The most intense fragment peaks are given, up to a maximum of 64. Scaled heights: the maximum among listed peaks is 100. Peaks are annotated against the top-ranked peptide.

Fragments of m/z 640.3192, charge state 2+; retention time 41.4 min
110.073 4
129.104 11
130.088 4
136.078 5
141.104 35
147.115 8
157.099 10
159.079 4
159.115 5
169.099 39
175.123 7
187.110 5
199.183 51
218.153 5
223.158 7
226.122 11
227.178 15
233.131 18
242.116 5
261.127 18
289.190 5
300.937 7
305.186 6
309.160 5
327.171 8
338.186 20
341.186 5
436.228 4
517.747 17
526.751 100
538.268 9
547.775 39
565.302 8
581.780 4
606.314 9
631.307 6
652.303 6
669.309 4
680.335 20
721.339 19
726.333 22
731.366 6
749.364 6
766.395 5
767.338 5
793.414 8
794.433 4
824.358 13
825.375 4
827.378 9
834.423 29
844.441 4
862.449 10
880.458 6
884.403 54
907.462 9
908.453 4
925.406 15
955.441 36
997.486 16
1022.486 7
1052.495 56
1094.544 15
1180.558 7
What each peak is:
129.104: a2
130.088: y1-NH3
147.115: y1
157.099: b2
218.153: y2
289.190: y3
565.302: y5
581.780: y11-H2O^2
631.307: parent-H2O^2
680.335: y6
793.414: y7
907.462: y8
1022.486: y9
1180.558: y11
Top hit: VGTDNIDFEAAK
Probability correct: 90%
Mods: none
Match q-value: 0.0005

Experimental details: Sample conditions: material: bacterial cells; medium: meat simulation medium; time: exponential growth phase. The enzyme used for digestion was trypsin. Fragmentation: HCD; instrument: Q Exactive HF-X.